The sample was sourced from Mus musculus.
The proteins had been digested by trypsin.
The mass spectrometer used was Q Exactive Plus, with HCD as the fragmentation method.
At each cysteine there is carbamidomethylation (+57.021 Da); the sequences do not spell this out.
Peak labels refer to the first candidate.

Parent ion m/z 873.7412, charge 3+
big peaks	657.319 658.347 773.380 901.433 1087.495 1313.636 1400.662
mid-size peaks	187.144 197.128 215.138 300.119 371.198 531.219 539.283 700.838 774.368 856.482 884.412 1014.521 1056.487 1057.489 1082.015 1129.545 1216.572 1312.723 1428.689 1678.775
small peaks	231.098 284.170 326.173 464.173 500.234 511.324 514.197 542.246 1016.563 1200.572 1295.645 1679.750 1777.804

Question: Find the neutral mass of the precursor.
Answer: Neutral mass: 2618.202 Da; formula: (m/z − 1.00728) × 3.

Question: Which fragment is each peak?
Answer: 1313.636 [y12+] | 657.319 [y12++] | 1400.662 [y13+] | 901.433 [y8+] | 773.380 [y7+] | 658.347 [y6+] | 300.119 [internal PSD] | 371.198 [y3+] | 215.138 [b2+] | 700.838 [y13++] | 1056.487 [b10+] | 1014.521 [y9+] | 884.412 [y8-NH3+] | 1216.572 [y11+] | 1129.545 [y10+] | 187.144 [a2+] | 197.128 [b2-H2O+] | 1678.775 [y15+] | 326.173 [b3-H2O+] | 542.246 [internal PTEVD] | 284.170 [y2+] | 1295.645 [y12-H2O+] | 1777.804 [y16+] | 231.098 [internal TE]

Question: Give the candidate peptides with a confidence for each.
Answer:
1) ITENGPTEVDYSPSDIQDSSLSHK - 99%